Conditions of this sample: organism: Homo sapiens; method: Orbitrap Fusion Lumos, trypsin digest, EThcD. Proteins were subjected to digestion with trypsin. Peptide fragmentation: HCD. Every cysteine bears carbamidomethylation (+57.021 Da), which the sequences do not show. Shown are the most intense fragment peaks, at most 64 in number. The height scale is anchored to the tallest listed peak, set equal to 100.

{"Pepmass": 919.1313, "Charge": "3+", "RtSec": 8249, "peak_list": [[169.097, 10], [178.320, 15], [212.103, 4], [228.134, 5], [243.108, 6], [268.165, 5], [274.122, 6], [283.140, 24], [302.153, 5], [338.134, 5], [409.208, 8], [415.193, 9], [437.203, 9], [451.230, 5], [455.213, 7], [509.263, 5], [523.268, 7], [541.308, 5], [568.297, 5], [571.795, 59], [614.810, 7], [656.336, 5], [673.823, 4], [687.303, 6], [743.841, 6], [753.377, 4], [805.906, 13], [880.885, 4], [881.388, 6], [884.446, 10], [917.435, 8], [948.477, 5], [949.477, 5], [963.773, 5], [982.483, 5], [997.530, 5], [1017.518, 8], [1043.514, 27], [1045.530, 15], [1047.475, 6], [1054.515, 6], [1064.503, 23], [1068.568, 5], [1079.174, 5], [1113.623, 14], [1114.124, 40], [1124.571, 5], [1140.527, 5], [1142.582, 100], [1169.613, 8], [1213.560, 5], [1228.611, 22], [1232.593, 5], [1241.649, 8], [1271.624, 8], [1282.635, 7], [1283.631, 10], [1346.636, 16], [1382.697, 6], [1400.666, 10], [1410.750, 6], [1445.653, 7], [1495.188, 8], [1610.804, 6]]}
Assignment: IFADVNQEFPANPAVPPSAEVATWGK
Chance of being right: 90%
Calculated monoisotopic mass: 2754.3653 Da
Share of listed intensity explained: 43%
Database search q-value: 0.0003
Measured neutral mass: 2754.372 Da
Stretches of unproven order: I1-E8, P10-A11, P13-A14, S18-K26
Explained peaks:
* 1142.582 = y11
* 571.795 = y11^2
* 283.140 = internal PAN
* 1064.503 = b9
* 1346.636 = b12
* 1045.530 = y10
* 917.435 = b8
* 1241.649 = y12
* 523.268 = y10^2
* 1047.475 = b9-17
* 1232.593 = b11
* 451.230 = internal PANPA
* 949.477 = y9 M+1
* 268.165 = internal PAV
* 948.477 = y9
* 1124.571 = y11-18